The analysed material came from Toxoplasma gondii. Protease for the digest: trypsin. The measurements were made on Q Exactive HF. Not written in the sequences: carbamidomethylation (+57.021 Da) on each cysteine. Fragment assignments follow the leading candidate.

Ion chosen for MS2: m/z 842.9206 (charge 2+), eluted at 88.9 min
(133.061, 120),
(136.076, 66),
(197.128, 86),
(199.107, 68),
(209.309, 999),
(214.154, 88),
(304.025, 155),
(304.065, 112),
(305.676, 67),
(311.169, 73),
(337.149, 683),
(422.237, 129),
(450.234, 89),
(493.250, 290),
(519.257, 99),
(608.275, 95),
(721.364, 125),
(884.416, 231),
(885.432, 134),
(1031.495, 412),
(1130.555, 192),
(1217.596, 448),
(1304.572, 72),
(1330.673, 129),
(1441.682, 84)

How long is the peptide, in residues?
A total of 14 residues.

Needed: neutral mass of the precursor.
1683.827 Da, obtained as 2 × (m/z − 1.00728).

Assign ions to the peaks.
{"y4": 493.25, "y5": 608.28, "y6": 721.36, "y7": 884.42, "y8": 1031.50, "y9": 1130.56, "y10": 1217.60, "y11": 1330.67, "b3-H2O": 337.15, "b4-H2O": 450.23, "a2": 199.11, "imm. Y": 136.08}

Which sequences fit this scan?
EPQISVFYIDFGNR (confidence 0.99)